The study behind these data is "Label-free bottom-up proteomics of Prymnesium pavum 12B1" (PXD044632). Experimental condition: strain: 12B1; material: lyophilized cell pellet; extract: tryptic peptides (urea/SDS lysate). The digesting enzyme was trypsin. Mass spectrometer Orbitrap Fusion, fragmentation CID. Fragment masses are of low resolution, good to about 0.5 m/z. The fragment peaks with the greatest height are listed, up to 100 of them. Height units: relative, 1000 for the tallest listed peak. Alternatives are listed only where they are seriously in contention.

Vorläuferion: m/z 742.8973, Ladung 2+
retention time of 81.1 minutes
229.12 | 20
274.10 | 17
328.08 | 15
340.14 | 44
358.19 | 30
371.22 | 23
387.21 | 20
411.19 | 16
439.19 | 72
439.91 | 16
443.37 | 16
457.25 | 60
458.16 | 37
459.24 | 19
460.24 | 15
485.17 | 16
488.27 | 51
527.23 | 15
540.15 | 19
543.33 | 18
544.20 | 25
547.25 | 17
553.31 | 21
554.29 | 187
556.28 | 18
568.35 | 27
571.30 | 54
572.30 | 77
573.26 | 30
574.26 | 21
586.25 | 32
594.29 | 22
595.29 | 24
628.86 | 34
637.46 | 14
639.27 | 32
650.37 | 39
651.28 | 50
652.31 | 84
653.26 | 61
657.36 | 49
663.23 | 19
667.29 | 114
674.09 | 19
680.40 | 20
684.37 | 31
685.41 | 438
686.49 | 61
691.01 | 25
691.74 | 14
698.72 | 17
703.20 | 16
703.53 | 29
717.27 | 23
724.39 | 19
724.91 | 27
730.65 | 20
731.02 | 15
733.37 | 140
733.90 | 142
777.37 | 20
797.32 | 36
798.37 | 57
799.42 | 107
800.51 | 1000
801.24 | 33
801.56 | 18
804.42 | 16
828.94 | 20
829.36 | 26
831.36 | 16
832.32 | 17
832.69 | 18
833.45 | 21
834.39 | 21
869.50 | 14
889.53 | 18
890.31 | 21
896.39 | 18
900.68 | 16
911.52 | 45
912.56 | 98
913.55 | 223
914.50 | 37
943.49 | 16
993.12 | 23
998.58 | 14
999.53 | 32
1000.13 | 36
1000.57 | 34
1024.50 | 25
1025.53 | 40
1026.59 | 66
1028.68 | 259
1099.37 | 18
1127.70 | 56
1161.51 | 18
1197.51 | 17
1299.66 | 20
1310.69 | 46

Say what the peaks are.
[(229.12, "b2+"), (340.14, "b3-H2O+"), (358.19, "b3+"), (387.21, "y3+"), (439.19, "b4-H2O+"), (457.25, "b4+"), (488.27, "y4+"), (544.20, "a5+"), (554.29, "b5-H2O+"), (572.30, "b5+"), (573.26, "b5+ 13C"), (628.86, "y11++"), (657.36, "a6+"), (667.29, "b6-H2O+"), (685.41, "b6+"), (703.53, "y6+"), (733.90, "precursor-H2O++"), (800.51, "y7+"), (913.55, "y8+"), (914.50, "y8+ 13C"), (1028.68, "y9+"), (1127.70, "y10+"), (1310.69, "b12+")]

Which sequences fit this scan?
EVEVDLPSQTVIR (confidence 0.99)

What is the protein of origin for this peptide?
3-isopropylmalate dehydratase (AB1Y20_018241, A0AB34JRF4), residues 901 to 913.

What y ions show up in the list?
y3, y4, y6, y7, y8, y9, y10 and y11.

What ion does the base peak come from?
Assignment for m/z 800.51: y7+, i.e. the last 7 residues (PSQTVIR), charge 1+.

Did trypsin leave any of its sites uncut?
Missed sites: 0.